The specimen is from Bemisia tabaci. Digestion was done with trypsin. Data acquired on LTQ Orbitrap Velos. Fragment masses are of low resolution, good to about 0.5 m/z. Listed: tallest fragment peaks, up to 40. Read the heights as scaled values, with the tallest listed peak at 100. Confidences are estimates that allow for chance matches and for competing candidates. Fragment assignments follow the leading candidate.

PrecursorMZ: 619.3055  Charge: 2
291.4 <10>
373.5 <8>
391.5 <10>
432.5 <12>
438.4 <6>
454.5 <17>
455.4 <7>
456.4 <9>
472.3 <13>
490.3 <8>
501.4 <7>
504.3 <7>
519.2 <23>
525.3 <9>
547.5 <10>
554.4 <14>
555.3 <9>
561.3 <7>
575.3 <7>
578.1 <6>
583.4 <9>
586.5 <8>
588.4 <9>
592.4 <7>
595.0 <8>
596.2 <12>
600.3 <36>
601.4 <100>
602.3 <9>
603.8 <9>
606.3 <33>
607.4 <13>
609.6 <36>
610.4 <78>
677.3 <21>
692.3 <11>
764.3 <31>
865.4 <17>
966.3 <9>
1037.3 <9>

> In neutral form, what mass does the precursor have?
1236.596 Da [(m/z − 1.00728) × 2].

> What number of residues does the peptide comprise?
Number of residues: 13.

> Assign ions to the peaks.
prec-H2O++ = 610.4, y6 = 606.3, y8 = 764.3, y5 or y11++ = 519.2, y7 = 677.3, y9 = 865.4, y6 isotope = 607.4, y10 = 966.3, b6 = 561.3

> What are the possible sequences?
AEATTSASSGTVR (very high, 99%)

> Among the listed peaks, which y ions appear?
y6, y7, y8, y9 and y10.

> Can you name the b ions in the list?
b6.

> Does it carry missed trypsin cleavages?
The peptide contains none.

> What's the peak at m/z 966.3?
The identity of the m/z 966.3 peak is y10: the last 10 residues (TTSASSGTVR), charge 1+.